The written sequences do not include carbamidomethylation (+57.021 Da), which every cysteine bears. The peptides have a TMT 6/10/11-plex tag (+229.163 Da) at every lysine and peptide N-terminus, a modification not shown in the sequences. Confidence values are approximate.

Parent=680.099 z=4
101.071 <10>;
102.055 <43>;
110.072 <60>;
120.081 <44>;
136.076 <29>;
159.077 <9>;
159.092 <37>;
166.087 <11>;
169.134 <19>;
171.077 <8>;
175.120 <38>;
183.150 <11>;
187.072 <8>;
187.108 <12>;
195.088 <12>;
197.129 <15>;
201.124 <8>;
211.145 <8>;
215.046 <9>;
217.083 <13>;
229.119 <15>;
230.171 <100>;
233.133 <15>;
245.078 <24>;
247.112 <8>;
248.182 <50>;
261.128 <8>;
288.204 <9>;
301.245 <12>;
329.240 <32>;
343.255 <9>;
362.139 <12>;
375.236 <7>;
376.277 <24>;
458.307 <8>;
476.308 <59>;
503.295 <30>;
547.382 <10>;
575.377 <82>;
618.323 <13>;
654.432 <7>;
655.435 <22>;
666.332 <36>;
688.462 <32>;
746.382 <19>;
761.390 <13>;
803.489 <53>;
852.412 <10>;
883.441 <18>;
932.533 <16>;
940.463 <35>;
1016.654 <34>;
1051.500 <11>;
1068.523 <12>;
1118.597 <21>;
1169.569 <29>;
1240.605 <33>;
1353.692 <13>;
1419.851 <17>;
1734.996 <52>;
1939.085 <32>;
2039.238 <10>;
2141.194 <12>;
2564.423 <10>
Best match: VFVLDEADVM[+15.9949]IATQGHQDQSIR
ID confidence: 0.99
Not ruled out: none found
Elemental formula: C114[13C]4H190N31[15N]O39S
Matched intensity: 66%
Bond coverage: 19 of 21
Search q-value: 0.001
Residues the ladder does not order: A7-D8, V9-M10
Assigned peaks: imm. Q = 101.071 | imm. E = 102.055 | imm. H = 110.072 | imm. F = 120.081 | int. AD-CO = 159.077 | y(1) = 175.120 | int. AD = 187.072 | int. GH = 195.088 | int. SI = 201.124 | int. DE-CO = 217.083 | int. LD = 229.119 | tag ion = 230.171 | int. M[+15.9949]I-CO = 233.133 | int. DE = 245.078 | int. VM[+15.9949] = 247.112 | int. M[+15.9949]I = 261.128 | y(2) = 288.204 | a(1) = 301.245 | b(1) = 329.240 | int. DVM[+15.9949] = 362.139 | y(3) = 375.236 | b(2) = 476.308 | y(4) = 503.295 | a(3) = 547.382 | b(3) = 575.377 | y(5) = 618.323 | b(4) = 688.462 | y(6) = 746.382 | b(5) = 803.489 | y(7) = 883.441 | b(6) = 932.533 | y(8) = 940.463 | y(9)-NH3 = 1051.500 | y(9) = 1068.523 | b(8) = 1118.597 | y(10) = 1169.569 | y(11) = 1240.605 | y(12) = 1353.692

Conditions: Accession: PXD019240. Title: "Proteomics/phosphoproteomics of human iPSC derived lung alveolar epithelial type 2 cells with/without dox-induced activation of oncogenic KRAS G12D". Species: Homo sapiens. The sample: strain: iPSC line with NKX2-1 GFP and SFTPC tdTomato reporters; material: iPSC-derived alveolar epithelial type 2 cells; genotype: doxycycline-inducible KRAS G12D in AAVS1; extract: whole proteome; tmt mix: doxycycline vs vehicle. The sample was digested using trypsin. Tandem mass spectra were obtained on Q Exactive HF-X. Peaks come from MaxQuant's processed lists, in which most multiply charged fragments are given as 1+.